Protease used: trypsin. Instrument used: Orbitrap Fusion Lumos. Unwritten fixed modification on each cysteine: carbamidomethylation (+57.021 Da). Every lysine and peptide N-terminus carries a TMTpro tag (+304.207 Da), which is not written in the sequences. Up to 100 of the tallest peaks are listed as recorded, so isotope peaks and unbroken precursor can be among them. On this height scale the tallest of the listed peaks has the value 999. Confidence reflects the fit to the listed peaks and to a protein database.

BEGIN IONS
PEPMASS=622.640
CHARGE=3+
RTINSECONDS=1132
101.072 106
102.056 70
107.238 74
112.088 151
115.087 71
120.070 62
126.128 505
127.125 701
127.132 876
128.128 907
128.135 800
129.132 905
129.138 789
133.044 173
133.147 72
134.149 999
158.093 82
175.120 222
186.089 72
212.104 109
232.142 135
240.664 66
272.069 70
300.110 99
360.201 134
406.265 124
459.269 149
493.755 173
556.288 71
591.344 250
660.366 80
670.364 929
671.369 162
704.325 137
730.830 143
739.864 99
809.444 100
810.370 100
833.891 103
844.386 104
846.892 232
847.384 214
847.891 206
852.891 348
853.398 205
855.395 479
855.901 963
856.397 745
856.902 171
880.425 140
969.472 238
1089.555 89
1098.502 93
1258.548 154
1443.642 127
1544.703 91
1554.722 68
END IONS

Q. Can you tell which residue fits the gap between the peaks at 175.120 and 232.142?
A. Subtraction gives 57.022, which matches the residue mass of glycine (G) (57.021).

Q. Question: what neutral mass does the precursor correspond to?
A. Subtract 1.00728 from the m/z and multiply the result by 3: 1864.898 Da.

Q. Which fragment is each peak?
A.
101.07 → immonium Q
102.06 → immonium E
112.09 → immonium R-NH3
126.13 → tag reporter
127.13 → tag reporter
127.13 → tag reporter
128.13 → tag reporter
128.14 → tag reporter
129.13 → tag reporter
129.14 → tag reporter
133.04 → immonium C(cam)
133.15 → tag reporter
134.15 → tag reporter
158.09 → y1-NH3
175.12 → y1
186.09 → internal-GQ
212.10 → internal-PN
232.14 → y2
360.20 → y3
406.27 → b1
459.27 → y4
493.76 → y8^2
556.29 → y5-NH3
591.34 → b3
670.36 → y6
671.37 → y6 13C
704.33 → b9^2
730.83 → y12^2
809.44 → y7-NH3
880.43 → b5
969.47 → y8-NH3
1258.55 → y10-NH3
1443.64 → y12-NH3

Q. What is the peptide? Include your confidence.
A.
1. TGQCECRPNVQGR (prob. 99%)

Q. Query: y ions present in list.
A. y1, y2, y3, y4, y6, y8 and y12.

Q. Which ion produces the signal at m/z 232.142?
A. m/z 232.142 is assigned as y2, that is, the last 2 residues (GR), charge 1+.

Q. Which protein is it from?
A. Laminin subunit alpha-2 (Lama2, Q60675), residues 930 to 942.